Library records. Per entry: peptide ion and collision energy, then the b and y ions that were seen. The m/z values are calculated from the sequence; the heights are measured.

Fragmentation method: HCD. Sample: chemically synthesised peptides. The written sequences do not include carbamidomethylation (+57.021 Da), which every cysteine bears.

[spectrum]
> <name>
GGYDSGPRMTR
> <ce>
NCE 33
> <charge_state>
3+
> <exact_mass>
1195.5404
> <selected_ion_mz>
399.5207
#,mz,int,ion
1,115.050,77,b2
2,175.119,177,y1
3,276.167,24,y2
4,278.114,11,b3
5,330.684,28,y5++
6,359.195,83,y6++
7,402.711,971,y7++
8,407.207,37,y3
9,460.224,999,y8++
10,541.756,286,y9++
11,570.267,49,y10++

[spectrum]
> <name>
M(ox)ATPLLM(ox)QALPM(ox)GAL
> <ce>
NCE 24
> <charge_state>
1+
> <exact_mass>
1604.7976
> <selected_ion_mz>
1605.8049
#,mz,int,ion
1,504.249,103,y5
2,530.264,7,b5
3,617.333,34,y6
4,643.348,21,b6
5,688.370,5,y7
6,790.384,29,b7
7,816.428,39,y8
8,918.442,57,b8
9,963.464,52,y9
10,989.479,169,b9
11,1076.548,29,y10
12,1102.563,999,b10
13,1199.616,12,b11
14,1286.685,147,y12
15,1346.652,50,b12
16,1387.732,40,y13
17,1403.673,18,b13
18,1474.710,105,b14

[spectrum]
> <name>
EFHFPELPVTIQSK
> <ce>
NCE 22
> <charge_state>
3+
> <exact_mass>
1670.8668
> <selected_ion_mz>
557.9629
#,mz,int,ion
1,147.113,8,y1
2,234.145,9,y2
3,288.671,8,y5++
4,362.203,13,y3
5,386.732,999,y7++
6,394.174,38,b6++
7,414.177,16,b3
8,443.274,51,y8++
9,450.716,124,b7++
10,475.287,37,y4
11,499.243,139,b8++
12,548.777,27,b9++
13,556.322,3,y10++
14,561.246,73,b4
15,576.335,237,y5
16,599.301,10,b10++
17,658.298,13,b5
18,675.404,95,y6
19,772.456,420,y7
20,787.341,189,b6
21,885.540,6,y8
22,900.425,350,b7
23,1096.546,3,b9

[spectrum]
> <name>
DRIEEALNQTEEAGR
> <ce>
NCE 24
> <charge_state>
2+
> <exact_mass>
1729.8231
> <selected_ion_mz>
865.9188
#,mz,int,ion
1,175.119,39,y1
2,272.135,26,b2
3,303.178,121,y3
4,432.220,70,y4
5,514.262,82,b4
6,643.305,77,b5
7,662.310,23,y6
8,714.342,14,b6
9,790.369,31,y7
10,808.405,999,y14++
11,827.426,31,b7
12,904.412,34,y8
13,941.469,23,b8
14,1017.496,25,y9
15,1088.533,68,y10
16,1217.576,56,y11
17,1299.618,38,b11
18,1346.618,17,y12
19,1428.660,54,b12
20,1459.702,32,y13